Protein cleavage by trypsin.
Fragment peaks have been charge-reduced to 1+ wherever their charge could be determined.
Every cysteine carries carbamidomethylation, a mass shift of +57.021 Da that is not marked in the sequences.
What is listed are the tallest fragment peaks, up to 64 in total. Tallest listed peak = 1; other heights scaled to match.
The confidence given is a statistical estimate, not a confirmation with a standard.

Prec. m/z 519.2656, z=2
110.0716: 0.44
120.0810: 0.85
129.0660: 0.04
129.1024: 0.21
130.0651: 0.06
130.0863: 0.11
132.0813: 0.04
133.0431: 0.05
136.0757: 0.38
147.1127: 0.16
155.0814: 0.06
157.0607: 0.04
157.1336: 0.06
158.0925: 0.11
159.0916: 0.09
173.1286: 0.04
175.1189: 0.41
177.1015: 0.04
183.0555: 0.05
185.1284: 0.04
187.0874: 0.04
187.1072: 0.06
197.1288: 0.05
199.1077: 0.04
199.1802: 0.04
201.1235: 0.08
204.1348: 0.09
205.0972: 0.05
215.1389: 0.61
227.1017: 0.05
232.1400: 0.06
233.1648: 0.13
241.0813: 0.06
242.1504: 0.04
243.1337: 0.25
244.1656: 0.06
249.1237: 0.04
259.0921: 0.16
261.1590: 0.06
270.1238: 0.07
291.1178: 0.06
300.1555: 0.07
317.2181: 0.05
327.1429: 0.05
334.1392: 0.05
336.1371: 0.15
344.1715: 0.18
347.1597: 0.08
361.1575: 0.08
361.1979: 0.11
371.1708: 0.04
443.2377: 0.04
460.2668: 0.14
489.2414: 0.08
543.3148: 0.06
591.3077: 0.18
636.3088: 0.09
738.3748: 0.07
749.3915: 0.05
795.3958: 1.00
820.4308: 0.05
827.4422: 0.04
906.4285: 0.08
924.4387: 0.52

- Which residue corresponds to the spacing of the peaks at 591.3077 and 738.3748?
  Peak-to-peak difference 147.0671; matches phenylalanine (F), residue mass 147.0684.

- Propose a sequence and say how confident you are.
  * IEGFMVWR (almost certain, 99%)

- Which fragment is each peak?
  120.0810 imm. F
158.0925 y1-17
159.0916 imm. W
175.1189 y1
177.1015 internal-GF-28
205.0972 internal-GF
215.1389 a2
243.1337 b2
300.1555 b3
334.1392 internal-EGF
336.1371 internal-GFM
344.1715 y2-17
361.1979 y2
443.2377 y3-17
460.2668 y3
591.3077 y4
738.3748 y5
795.3958 y6
906.4285 y7-18
924.4387 y7

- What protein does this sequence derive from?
  Prostaglandin reductase 1 (LOC118264099, A0A9R0EGE2, Spodoptera frugiperda), residues 272 to 279.